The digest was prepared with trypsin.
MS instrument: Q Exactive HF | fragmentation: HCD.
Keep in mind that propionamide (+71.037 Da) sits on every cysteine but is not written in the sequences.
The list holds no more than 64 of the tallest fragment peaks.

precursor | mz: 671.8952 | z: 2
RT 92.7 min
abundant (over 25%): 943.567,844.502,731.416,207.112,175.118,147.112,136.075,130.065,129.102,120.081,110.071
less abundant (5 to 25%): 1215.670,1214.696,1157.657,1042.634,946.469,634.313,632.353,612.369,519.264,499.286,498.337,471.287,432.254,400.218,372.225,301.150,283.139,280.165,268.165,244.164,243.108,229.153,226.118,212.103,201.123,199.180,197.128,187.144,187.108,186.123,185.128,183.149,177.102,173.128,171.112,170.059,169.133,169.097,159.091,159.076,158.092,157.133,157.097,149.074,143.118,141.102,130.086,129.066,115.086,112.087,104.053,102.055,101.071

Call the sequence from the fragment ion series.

The precursor m/z of 671.8952 at charge 2+ translates to a neutral mass of 1341.776 Da.

For the y series, read from the C-terminus and start from water plus a proton (19.018):
y1 175.118: +156.100 = R
y 519.264: +344.146 = a gap, left open
y 632.353: +113.089 = L/I
y 731.416: +99.063 = V
y 844.502: +113.086 = L/I
y 943.567: +99.065 = V
y 1042.634: +99.067 = V
y 1157.657: +115.023 = D
y 1214.696: +57.039 = G
Final y -> MH+: 128.09 = K

b ions read from the N-terminal end; the starting point is a proton (1.007):
b2 186.123: +185.116 = a gap that could be G + K
b3 301.150: +115.027 = D
b4 400.218: +99.068 = V
b5 499.286: +99.068 = V
b6 612.369: +113.083 = L/I

Sequence with mass gaps: KGDVVLVL[344.146]R. Read L as L or I.

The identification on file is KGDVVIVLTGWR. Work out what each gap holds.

344.146 = TGW (calculated 344.148)
Its calculated mass is 1341.777 Da, and the precursor gives 1341.776.

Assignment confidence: 0.99
Annotated peaks:
  175.12 y1
  519.26 y4
  632.35 y5
  731.42 y6
  844.50 y7
  943.57 y8
  1042.63 y9
  1157.66 y10
  1214.70 y11
  186.12 b2
  301.15 b3
  400.22 b4
  499.29 b5
  612.37 b6
  158.09 y1-17
  169.10 b2-17
  283.14 b3-18
  372.23 a4
  471.29 a5
  112.09 imm. R-17
  159.09 imm. W